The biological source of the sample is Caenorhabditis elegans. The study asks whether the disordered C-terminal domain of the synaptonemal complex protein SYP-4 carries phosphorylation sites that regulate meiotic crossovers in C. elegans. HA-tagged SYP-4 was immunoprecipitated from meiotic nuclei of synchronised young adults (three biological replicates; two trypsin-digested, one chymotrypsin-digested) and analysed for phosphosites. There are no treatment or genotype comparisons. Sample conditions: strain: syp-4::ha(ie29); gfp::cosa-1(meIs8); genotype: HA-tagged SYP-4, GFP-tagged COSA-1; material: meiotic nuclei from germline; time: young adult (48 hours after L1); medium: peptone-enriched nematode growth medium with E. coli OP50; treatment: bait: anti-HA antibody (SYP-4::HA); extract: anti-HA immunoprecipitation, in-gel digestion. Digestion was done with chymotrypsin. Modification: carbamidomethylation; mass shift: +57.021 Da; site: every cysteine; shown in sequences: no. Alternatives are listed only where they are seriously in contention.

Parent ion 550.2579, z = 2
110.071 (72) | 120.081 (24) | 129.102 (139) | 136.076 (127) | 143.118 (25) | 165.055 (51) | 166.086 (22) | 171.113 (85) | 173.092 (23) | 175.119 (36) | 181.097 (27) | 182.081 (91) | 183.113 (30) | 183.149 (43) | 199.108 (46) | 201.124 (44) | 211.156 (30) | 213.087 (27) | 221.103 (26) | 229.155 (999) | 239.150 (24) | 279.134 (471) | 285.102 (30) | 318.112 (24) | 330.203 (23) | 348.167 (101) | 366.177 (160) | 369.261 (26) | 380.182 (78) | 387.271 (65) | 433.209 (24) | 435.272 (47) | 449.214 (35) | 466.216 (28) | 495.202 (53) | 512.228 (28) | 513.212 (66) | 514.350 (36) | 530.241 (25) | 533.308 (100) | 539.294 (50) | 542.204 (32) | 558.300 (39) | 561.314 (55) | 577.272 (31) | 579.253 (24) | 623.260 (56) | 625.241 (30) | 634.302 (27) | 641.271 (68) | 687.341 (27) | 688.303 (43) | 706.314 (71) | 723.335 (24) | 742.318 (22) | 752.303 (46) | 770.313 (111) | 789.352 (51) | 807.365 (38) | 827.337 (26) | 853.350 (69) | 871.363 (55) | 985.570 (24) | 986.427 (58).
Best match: EVHM(ox)QETPL
Reliability: near certain
Mass error: -0.3 ppm
Share of listed intensity explained: 53%
Protein's organism: Caenorhabditis elegans
Measured neutral mass: 1098.501 Da
Order taken from the database: E1-H3, P8-L9
Peak labels:
Imm-H: 110.071
internal-TP-CO: 171.113
internal-TP-H2O: 181.097
internal-TP: 199.108
a(2): 201.124
y(2): 229.155
internal-HM(ox): 285.102
y(3): 330.203
b(3)-H2O: 348.167
b(3): 366.177
b(4)-CH4SO: 449.214
b(4)-H2O: 495.202
internal-VHM(ox)Q: 512.228
b(4): 513.212
internal-HM(ox)QE: 542.204
b(5)-CH4SO: 577.272
b(5)-H2O: 623.260
b(5): 641.271
b(6)-CH4SO: 706.314
a(6): 742.318
b(6)-H2O: 752.303
b(6): 770.313
b(7)-CH4SO: 807.365
b(7)-H2O: 853.350
b(7): 871.363